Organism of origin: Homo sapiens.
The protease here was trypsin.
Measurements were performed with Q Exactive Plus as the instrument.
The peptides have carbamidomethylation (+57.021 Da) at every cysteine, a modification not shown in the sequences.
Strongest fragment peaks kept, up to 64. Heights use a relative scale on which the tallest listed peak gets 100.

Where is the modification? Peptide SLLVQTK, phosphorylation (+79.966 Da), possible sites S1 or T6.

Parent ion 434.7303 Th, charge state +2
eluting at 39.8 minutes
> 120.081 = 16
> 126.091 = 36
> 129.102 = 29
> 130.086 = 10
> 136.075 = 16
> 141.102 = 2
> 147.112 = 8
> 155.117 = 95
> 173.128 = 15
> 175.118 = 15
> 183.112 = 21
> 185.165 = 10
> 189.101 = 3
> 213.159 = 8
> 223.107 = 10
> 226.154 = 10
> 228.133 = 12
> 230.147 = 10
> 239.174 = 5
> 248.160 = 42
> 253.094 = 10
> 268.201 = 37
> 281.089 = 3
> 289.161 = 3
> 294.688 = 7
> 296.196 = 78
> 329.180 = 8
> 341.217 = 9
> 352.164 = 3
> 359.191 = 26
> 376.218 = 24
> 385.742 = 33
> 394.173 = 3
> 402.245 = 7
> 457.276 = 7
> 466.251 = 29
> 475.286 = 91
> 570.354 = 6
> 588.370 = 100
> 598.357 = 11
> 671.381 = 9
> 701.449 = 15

Compatible with y2 at 248.160, y4 at 475.286 and y5 at 588.370: S1. Not compatible: T6. The site is S1, that is, S[Phospho]LLVQTK.

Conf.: very high
Explained peaks: 147.112 -> y1, 248.160 -> y2, 376.218 -> y3, 475.286 -> y4, 588.370 -> y5, 294.688 -> y5++, 701.449 -> y6, 281.089 -> b2, 394.173 -> b3, 129.102 -> y1-H2O, 130.086 -> y1-NH3, 230.147 -> y2-H2O, 359.191 -> y3-NH3, 457.276 -> y4-H2O, 570.354 -> y5-H2O, 183.112 -> b2-H3PO4, 296.196 -> b3-H3PO4, 253.094 -> a2, 385.742 -> precursor-H3PO4++, 185.165 -> LV-CO internal, 213.159 -> LV internal, 228.133 -> VQ internal, 329.180 -> VQT internal, 341.217 -> LVQ internal